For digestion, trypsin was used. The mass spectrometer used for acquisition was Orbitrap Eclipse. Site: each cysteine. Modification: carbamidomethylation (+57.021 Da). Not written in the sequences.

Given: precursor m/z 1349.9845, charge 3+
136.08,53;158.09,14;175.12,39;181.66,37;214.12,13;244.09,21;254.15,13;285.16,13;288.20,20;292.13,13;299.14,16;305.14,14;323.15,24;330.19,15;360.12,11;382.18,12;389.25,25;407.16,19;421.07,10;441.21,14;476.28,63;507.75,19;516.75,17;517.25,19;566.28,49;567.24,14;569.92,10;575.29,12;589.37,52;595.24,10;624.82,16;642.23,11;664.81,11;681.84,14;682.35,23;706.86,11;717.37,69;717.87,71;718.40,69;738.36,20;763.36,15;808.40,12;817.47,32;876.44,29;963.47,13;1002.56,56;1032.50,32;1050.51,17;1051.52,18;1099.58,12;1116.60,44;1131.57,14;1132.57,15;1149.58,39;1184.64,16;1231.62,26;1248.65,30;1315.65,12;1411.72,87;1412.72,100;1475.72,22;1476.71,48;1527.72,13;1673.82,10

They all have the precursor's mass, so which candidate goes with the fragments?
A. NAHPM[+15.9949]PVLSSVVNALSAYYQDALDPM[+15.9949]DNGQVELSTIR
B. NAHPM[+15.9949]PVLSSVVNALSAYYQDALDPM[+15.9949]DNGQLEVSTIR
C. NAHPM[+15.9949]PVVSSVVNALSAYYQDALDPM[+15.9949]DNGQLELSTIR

Answer: A
b and y ion matches: 25 for A, 23 for B and 10 for C.

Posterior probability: 0.99
Fragment annotation:
y13-CH4SO+ iso1 1412.72
y13-CH4SO+ 1411.72
b14++ iso1 717.87
b14++ 717.37
y6+ 718.40
y4+ 476.28
y9+ 1002.56
imm Y 136.08
y5+ 589.37
b11-H2O++ 566.28
y10+ 1116.60
y1+ 175.12
b11+ 1149.58
y7+ 817.47
b10-H2O+ 1032.50
b12+ 1248.65
b8+ 876.44
y11+ 1231.62
y3+ 389.25
b3+ 323.15
y13+ 1475.72
internal QD 244.09
y13++ 738.36
y2+ 288.20
internal YQD 407.16
b10-H2O++ iso1 517.25
b10+ iso1 1051.52
b10+ 1050.51
b10-H2O++ 516.75
b12-CH4SO+ 1184.64
b12++ 624.82
b11-H2O+ iso1 1132.57
b7+ 763.36
b11-H2O+ 1131.57
b3-H2O+ 305.14
a2+ 158.09
b5+ 567.24
b13++ 681.84
internal VNA 285.16
b9+ 963.47
internal VN 214.12
internal YQ 292.13
b7++ 382.18
b11++ 575.29
y10-NH3+ 1099.58
internal DPM[+15.9949] 360.12